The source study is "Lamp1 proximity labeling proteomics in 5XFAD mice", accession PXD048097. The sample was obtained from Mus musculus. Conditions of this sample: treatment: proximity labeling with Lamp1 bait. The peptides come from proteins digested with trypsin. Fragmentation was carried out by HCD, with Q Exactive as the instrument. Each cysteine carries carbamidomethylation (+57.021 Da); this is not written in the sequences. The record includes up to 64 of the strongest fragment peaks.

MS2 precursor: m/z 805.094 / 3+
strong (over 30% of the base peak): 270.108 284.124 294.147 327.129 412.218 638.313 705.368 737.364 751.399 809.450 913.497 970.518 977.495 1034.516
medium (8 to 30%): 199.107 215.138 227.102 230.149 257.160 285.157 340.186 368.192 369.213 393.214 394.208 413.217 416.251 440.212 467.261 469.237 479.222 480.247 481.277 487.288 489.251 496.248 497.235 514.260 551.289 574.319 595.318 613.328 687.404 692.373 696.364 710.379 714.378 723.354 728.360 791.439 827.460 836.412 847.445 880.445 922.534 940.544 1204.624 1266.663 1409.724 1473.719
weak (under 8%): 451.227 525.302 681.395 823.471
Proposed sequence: AGGVQTVTLIPGDGIGPEISASVM[Oxidation]K [high]
Molecular formula: C104H177N27O36S | Calculated monoisotopic mass: 2412.2570 Da | Cleavages seen: 18 of 24 | Source protein: Isocitrate dehydrogenase [NAD] subunit alpha, mitochondrial (Idh3a, Q9D6R2) | Location: 28-52 | Taxon: Mus musculus | Neutral mass: 2412.260 Da | Termini: one end was not made by the enzyme | Order not fixed by the main ion series: A1-V4, P11-D13, M24-K25
Peak labels:
199.107: internal PE-CO
215.138: internal TL
227.102: internal PE
230.149: y2-CH4SO
257.160: a4
270.108: internal PGD
284.124: internal GPE
285.157: b4
294.147: y2
327.129: internal PGDG
340.186: internal PEI
393.214: y3
413.217: b5
416.251: y4-CH4SO
440.212: internal PGDGI
480.247: y4
487.288: y5-CH4SO
489.251: y9++
496.248: b6-H2O
497.235: b6-NH3
514.260: b6
551.289: y5
574.319: y6-CH4SO
595.318: b7-H2O
613.328: b7
638.313: y6
687.404: y7-CH4SO
696.364: b8-H2O
705.368: y15-CH4SO++
714.378: b8
728.360: y15-H2O++
737.364: y15++
751.399: y7
809.450: b9-H2O
827.460: b9
880.445: y8
913.497: y9-CH4SO
922.534: b10-H2O
940.544: b10
970.518: y10-CH4SO
977.495: y9
1034.516: y10
1204.624: y12
1266.663: b14
1409.724: y15-CH4SO
1473.719: y15